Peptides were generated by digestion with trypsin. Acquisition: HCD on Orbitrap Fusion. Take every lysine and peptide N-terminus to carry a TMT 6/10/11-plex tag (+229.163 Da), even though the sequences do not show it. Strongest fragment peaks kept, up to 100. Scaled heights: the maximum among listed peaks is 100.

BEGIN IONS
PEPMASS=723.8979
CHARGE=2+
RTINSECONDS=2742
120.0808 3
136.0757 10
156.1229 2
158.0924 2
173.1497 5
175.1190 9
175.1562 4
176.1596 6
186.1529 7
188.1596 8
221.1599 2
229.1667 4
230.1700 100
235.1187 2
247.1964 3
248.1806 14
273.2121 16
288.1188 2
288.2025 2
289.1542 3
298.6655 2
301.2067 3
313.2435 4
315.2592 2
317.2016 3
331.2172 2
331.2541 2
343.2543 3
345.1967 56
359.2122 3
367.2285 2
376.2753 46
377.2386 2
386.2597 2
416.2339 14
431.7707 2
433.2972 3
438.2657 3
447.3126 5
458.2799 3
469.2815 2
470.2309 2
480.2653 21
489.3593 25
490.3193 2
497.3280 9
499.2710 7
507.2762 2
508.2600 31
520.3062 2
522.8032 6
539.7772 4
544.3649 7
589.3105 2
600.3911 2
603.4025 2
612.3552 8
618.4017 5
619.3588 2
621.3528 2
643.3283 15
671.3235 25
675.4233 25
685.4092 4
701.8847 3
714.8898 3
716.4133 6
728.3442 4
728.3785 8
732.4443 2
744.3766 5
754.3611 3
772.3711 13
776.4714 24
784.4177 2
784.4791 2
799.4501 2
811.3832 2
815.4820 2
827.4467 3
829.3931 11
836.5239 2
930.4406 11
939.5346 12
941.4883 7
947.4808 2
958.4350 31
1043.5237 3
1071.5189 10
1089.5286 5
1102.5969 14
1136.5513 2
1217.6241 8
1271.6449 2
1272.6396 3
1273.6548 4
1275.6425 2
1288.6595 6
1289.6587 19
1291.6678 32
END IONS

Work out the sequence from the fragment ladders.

With m/z 723.8979 and charge 2+, the precursor has a neutral mass of 1445.781 Da.

The y ions, taken from the C-terminus, build up from water plus a proton (19.018):
y1 376.2753: +357.2575 = K(+229.16)
y2 489.3593: +113.0840 = L/I
y3 618.4017: +129.0424 = E
y4 675.4233: +57.0216 = G
y5 776.4714: +101.0481 = T
y6 939.5346: +163.0632 = Y
y7 1102.5969: +163.0623 = Y
Subtracting the last y ion from MH+: 344.19 = D with the terminal +229.16

b series read N-terminus first; origin at a proton (1.007):
b1 345.1967: +344.1894 = D with the terminal +229.16
b2 508.2600: +163.0633 = Y
b3 671.3235: +163.0635 = Y
b4 772.3711: +101.0476 = T
b5 829.3931: +57.0220 = G
b6 958.4350: +129.0419 = E
b7 1071.5189: +113.0839 = L/I
From the last b ion to the whole peptide (MH+ - H2O): 357.26 = K(+229.16)

Matched peptide: DYYTGELK. Calculated mass: 1445.781 Da. The ladders do not distinguish L from I.

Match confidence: near certain
Matched peaks: 376.28 y1; 489.36 y2; 618.40 y3; 675.42 y4; 776.47 y5; 939.53 y6; 1102.60 y7; 345.20 b1; 508.26 b2; 671.32 b3; 772.37 b4; 829.39 b5; 958.44 b6; 1071.52 b7; 600.39 y3-H2O; 754.36 b4-H2O; 811.38 b5-H2O; 317.20 a1; 480.27 a2; 643.33 a3; 744.38 a4; 930.44 a6; 1043.52 a7; 714.89 p-H2O^2; 288.12 internal TGE; 136.08 imm. Y; 230.17 whole tag